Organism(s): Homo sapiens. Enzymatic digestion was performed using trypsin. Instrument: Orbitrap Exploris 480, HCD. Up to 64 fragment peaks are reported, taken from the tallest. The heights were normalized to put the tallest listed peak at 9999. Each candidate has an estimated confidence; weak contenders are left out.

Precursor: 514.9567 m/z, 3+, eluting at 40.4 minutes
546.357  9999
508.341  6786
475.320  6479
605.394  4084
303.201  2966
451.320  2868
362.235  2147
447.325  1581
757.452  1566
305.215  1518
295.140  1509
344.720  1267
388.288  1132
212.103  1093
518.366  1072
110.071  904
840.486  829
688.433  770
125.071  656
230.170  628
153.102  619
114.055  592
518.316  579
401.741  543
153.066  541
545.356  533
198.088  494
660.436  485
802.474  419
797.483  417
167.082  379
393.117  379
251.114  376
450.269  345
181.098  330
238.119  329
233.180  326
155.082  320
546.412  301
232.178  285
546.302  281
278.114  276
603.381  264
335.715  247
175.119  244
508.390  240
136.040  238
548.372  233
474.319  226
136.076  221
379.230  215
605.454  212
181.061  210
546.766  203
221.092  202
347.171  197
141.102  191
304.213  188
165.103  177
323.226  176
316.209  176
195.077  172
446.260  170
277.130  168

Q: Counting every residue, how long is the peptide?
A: Length: 9 residues.

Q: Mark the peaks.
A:
155.082: int PG
212.103: int PN
303.201: y3(2+)
305.215: cleaved tag
344.720: y4-H3PO4(2+)
362.235: b1
393.117: int PNT[Phospho]
401.741: y5-H3PO4(2+)
447.325: a2
450.269: y6-H3PO4(2+)
451.320: y1
475.320: b2
508.341: y2
518.366: a3
546.357: b3
605.394: y3
688.433: y4-H3PO4
757.452: b5
802.474: y5-H3PO4
840.486: b6-H3PO4

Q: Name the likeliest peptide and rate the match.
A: [TMTpro]-GLAPNT[Phospho]PGK[TMTpro]
Assignment confidence: confident, 99%

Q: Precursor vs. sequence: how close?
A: The computed m/z is 514.9561; the error is therefore +1.2 ppm.